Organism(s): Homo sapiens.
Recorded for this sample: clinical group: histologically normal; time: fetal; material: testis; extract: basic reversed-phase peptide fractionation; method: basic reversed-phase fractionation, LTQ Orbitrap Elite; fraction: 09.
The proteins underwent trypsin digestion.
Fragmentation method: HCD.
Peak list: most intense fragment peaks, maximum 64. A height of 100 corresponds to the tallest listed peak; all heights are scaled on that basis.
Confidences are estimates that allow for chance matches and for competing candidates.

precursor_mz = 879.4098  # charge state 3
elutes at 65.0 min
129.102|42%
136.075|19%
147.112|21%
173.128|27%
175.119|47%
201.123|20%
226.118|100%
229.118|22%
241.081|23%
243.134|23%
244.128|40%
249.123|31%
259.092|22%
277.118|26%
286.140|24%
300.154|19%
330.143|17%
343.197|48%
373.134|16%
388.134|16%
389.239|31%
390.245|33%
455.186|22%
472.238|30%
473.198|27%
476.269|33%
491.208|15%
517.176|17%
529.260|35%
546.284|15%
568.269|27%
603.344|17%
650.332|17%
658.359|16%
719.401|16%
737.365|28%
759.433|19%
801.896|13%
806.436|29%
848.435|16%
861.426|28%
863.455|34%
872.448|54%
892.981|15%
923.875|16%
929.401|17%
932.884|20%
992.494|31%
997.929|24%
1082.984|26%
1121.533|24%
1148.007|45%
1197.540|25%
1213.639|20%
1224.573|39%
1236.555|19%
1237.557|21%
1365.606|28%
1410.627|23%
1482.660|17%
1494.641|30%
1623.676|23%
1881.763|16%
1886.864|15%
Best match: (+43.01)-SIVEGIIEEEEEDEEGSESISKR
Confidence in the match: near certain, 99%
Formula: C107H174N28O49
Precursor error: +3.5 ppm
Intensity explained: 45%
Neutral mass: 2635.208 Da
Stretches of unproven order: S1-I2, E18-I20, S21-K22
What each peak is:
175.119	y1
390.245	y3
719.401	y6
806.436	y7
863.455	y8
992.494	y9
1121.533	y10
1236.555	y11
1365.606	y12
1494.641	y13
1623.676	y14
1881.763	y16
997.929	y17^2+
1082.984	y19^2+
244.128	b2
343.197	b3
472.238	b4
529.260	b5
932.884	y16-17^2+
226.118	b2-18
286.140	internal VEG
300.154	internal EGI
388.134	internal EEE
517.176	internal EEEE
1237.557	y11 iso1